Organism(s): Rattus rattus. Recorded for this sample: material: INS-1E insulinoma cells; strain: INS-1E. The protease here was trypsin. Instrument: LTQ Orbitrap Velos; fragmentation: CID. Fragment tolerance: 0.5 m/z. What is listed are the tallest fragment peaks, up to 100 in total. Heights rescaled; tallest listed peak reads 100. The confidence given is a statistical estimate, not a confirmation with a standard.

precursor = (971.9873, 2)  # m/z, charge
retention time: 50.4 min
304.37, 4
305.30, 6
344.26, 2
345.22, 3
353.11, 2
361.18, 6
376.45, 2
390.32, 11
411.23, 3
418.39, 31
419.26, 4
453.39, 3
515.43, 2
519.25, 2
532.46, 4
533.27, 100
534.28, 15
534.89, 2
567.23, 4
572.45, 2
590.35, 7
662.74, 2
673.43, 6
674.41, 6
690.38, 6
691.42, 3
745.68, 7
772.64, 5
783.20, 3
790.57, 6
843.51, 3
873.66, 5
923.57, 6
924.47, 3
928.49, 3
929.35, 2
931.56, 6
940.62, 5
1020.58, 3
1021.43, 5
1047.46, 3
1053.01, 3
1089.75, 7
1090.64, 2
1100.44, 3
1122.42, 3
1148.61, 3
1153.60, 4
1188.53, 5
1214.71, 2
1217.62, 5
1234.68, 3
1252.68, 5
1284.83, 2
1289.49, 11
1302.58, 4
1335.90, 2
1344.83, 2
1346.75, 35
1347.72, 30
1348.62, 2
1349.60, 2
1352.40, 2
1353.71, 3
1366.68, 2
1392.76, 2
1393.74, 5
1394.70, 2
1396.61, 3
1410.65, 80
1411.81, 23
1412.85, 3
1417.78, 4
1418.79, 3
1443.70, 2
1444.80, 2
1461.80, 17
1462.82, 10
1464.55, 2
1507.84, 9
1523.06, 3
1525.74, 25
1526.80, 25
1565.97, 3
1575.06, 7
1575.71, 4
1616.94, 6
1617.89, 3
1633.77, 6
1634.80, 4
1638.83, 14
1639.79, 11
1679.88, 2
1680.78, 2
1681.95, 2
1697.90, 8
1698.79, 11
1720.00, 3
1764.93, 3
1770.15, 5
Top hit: (+304.21)-IN(+0.98)GTVTENM(+15.99)SLTDAR (confident)
Molecular formula: C72[13C]7H135N22[15N]O31S | Calculated mass: 1941.9620 Da | Precursor mass error: -1.0 ppm | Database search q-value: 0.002 | Stretches of unproven order: T6-E7, N8-T12, A14-R15
Peaks accounted for: 533.27 = b2; 1410.65 = y13; 418.39 = b1; 1525.74 = y14; 1526.80 = y14 13C; 1411.81 = y13 13C; 534.28 = b2 13C; 390.32 = a1; 1507.84 = y14-18; 1697.90 = b13; 590.35 = b3; 790.57 = b5; 361.18 = y3; 674.41 = b4-17; 673.43 = b4-18; 923.57 = y8; 1393.74 = y13-17; 1252.68 = y11; 873.66 = b6-18; 419.26 = b1 13C; 1153.60 = y10; 924.47 = y8 13C; 1353.71 = y12; 1020.58 = b7; 1234.68 = y11-18; 691.42 = b4; 1679.88 = b13-18; 515.43 = b2-18; 1392.76 = y13-18; 344.26 = y3-17; 1394.70 = y13-17 13C; 572.45 = b3-18